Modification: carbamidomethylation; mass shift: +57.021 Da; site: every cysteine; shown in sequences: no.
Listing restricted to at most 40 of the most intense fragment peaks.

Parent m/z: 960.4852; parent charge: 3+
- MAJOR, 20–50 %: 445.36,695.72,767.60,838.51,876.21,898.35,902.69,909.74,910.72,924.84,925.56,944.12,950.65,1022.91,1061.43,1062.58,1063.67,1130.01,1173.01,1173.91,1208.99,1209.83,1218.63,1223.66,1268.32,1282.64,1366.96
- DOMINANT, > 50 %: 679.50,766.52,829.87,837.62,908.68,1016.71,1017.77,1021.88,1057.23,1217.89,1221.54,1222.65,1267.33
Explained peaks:
  445.36 y4+
  679.50 y6+
  766.52 y7+
  837.62 y8+
  950.65 y9+
  1063.67 y10+
  829.87 y16++
  898.35 b8+
  1061.43 b9+
  1221.54 b10+
  908.68 b16++
  1021.88 b18++
  1057.23 b19++
  1217.89 b22++
  1267.33 b23++
  1366.96 b25++
  1208.99 b22-H2O++
  767.60 y7+ isotope
  838.51 y8+ isotope
  1062.58 b9+ isotope
  1222.65 b10+ isotope
Peptide matches:
1) EAILNDEIYCPPETAVLLASYAVQAK isolated at M+1 [25%]
2) EAILN(deam)DEIYCPPETAVLLASYAVQAK [10%]
A deamidated peptide is hard to tell from a heavier isotope of the unmodified one.
Precursor neutral mass: 2878.434 Da (M+1 peak)

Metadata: Derived from Mus musculus. Experimental condition: run type: fraction series; material: brain; extract: whole proteome, in-gel tryptic digest; fraction: 6. Proteins were digested with trypsin. Fragmentation by CID; spectra measured on LTQ Orbitrap. Fragments were measured at unit resolution, so match them within 0.5 m/z.